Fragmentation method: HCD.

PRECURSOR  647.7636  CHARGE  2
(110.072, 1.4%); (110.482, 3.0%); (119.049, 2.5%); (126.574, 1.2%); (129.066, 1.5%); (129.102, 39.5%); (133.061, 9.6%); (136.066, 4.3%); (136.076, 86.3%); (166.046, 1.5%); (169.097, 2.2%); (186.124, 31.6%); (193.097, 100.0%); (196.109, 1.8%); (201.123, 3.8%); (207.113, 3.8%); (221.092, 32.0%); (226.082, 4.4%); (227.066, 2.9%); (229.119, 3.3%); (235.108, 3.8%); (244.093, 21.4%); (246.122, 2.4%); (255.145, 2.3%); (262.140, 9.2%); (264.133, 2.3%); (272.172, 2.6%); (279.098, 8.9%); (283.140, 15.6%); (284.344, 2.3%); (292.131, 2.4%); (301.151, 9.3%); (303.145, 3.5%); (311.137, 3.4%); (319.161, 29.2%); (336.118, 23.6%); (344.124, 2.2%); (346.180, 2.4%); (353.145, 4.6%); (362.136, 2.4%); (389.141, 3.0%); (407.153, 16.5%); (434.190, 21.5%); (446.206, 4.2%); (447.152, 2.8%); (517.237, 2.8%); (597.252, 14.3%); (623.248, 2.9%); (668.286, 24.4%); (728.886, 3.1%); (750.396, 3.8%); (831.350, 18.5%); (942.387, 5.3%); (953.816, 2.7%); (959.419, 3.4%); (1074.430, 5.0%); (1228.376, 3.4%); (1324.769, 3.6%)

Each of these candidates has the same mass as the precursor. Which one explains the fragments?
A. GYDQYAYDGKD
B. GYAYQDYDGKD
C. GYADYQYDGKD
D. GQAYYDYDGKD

A fits best. Matched b and y ion counts: 10 for A, 7 for B, 8 for C and 4 for D.

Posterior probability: 0.99
Ion assignments: y2 (262.140) | y3 (319.161) | y4 (434.190) | y5 (597.252) | y6 (668.286) | y7 (831.350) | y8 (959.419) | y9 (1074.430) | b2 (221.092) | b3 (336.118) | y3-18 (301.151) | y8-17 (942.387) | b4-17 (447.152) | a2 (193.097) | int. GK (186.124) | int. YA-28 (207.113) | int. YA (235.108) | int. DQ (244.093) | int. QY-28 (264.133) | int. YD (279.098) | int. QY (292.131) | int. YDQ (407.153) | imm(Y) (136.076)